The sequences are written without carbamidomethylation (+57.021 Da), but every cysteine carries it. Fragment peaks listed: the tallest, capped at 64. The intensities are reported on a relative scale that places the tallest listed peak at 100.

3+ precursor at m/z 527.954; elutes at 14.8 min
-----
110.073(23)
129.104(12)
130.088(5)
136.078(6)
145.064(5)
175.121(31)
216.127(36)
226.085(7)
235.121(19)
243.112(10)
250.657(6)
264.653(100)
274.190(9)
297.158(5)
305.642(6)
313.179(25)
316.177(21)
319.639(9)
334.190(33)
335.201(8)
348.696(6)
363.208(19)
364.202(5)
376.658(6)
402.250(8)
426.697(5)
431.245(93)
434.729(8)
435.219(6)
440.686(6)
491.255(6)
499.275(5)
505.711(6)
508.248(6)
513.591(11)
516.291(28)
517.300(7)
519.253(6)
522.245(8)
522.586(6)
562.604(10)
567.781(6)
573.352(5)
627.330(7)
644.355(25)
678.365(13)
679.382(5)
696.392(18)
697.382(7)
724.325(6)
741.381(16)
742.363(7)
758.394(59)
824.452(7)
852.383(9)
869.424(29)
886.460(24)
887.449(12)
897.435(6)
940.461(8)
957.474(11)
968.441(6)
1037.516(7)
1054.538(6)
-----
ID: HPVPPPAQNQNQVR [high, 99%]
Mods: none
Formula: C68H108N24O20
Intensity explained: 73%
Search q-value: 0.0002
Protein match: Zyxin (ZYX, Q15942)
Protein positions: 330-343
Species: Homo sapiens
Order not shown by the fragments: H1-P2
Matched peaks:
| m/z | ion |
|---|---|
| 110.07 | imm H |
| 175.12 | y1 |
| 216.13 | b4++ |
| 235.12 | b2 |
| 243.11 | int(QN) |
| 264.65 | b5++ |
| 274.19 | y2 |
| 297.16 | int(PAQ) |
| 313.18 | b6++ |
| 316.18 | b3-H2O |
| 334.19 | b3 |
| 348.70 | b7++ |
| 363.21 | int(PPPA) |
| 402.25 | y3 |
| 431.25 | b4 |
| 435.22 | y7-NH3++ |
| 499.28 | y4-NH3 |
| 516.29 | y4 |
| 567.78 | y10-NH3++ |
| 627.33 | y5-NH3 |
| 644.36 | y5 |
| 696.39 | b7 |
| 741.38 | y6-NH3 |
| 758.39 | y6 |
| 824.45 | b8 |
| 869.42 | y7-NH3 |
| 886.46 | y7 |
| 940.46 | y8-NH3 |
| 1037.52 | y9-NH3 |
| 1054.54 | y9 |

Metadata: Sample origin: Homo sapiens. Sample details: strain: HK-2; material: cells. Digestion of the proteins employed trypsin. The instrument was Q Exactive, and the fragmentation method was HCD.